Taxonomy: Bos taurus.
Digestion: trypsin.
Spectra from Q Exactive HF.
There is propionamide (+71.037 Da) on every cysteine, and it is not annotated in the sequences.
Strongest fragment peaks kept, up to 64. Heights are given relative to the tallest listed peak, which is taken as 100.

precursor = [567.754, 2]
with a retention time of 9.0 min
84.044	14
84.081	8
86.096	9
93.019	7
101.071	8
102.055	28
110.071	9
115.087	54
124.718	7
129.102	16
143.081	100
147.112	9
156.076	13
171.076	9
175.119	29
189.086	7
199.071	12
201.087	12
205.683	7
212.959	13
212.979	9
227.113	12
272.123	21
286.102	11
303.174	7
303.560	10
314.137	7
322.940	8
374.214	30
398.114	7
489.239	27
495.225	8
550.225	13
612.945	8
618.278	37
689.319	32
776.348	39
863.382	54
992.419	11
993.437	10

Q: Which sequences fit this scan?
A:
1. AAESSAEDAQR	very strong, 99%

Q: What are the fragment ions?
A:
84.044	immonium E-H2O
101.071	immonium Q
102.055	immonium E
115.087	a2
143.081	b2
175.119	y1
201.087	int AE
272.123	b3
303.174	y2
374.214	y3
489.239	y4
618.278	y5
689.319	y6
776.348	y7
863.382	y8
992.419	y9